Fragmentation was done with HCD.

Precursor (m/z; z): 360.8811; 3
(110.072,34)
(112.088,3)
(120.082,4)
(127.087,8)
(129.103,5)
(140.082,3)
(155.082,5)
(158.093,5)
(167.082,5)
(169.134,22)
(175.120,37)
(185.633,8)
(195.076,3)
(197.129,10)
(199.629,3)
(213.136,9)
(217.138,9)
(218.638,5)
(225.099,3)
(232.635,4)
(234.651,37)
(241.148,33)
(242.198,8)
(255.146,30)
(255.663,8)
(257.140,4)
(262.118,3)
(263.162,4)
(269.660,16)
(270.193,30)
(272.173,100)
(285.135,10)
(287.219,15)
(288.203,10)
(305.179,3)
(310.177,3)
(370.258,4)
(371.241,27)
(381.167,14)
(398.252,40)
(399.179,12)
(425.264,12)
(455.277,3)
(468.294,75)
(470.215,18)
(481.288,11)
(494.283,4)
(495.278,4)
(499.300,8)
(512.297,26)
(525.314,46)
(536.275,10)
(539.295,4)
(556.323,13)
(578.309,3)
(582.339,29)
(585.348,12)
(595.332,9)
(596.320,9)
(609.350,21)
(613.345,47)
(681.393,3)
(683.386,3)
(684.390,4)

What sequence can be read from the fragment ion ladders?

For the precursor at m/z 360.8811 in charge state 3+, the neutral mass is 1079.621 Da.

Stepping through the y ions from the C-terminus, beginning from water plus a proton (19.018):
y1 175.120: +156.102 = R
y2 272.173: +97.053 = P
y3 371.241: +99.068 = V
y4 468.294: +97.053 = P
y5 525.314: +57.020 = G
y6 582.339: +57.025 = G
y7 683.386: +101.047 = T
Between the last y ion and the whole peptide (MH+): 397.24 = an unresolved gap

b ladder, starting at 1.007 for a proton, read from the N-terminus:
b2 270.193: +269.186 = a gap that may be L/I + R (this step gives no order)
b3 398.252: +128.059 = Q
b4 499.300: +101.048 = T
b5 556.323: +57.023 = G
b6 613.345: +57.022 = G

The steps fix {269.186}QTGGPVPR, where a mass stands for residues that they leave open.

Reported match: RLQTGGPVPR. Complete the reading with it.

RL accounts for the 269.186 gap (calc. 269.185).
The peptide's calculated mass is 1079.620 Da.

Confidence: 99%
Fragment matches: 272.173 (y2); 468.294 (y4); 613.345 (b6); 525.314 (y5); 398.252 (b3); 234.651 (y4^2); 175.120 (y1); 241.148 (b4-H2O^2); 255.146 (y2-NH3); 270.193 (b2); 582.339 (y6); 371.241 (y3); 169.134 (internal PV-CO); 269.660 (b5-H2O^2); 556.323 (b5); 585.348 (a6); 481.288 (b4-H2O); 197.129 (internal PV); 596.320 (b6-NH3); 595.332 (b6-H2O); 127.087 (b2-NH3^2); 242.198 (a2); 499.300 (b4); 155.082 (internal GP); 158.093 (y1-NH3); 370.258 (a3); 263.162 (y5^2); 539.295 (b5-NH3); 199.629 (b3^2); 683.386 (y7); 112.088 (immonium R-NH3)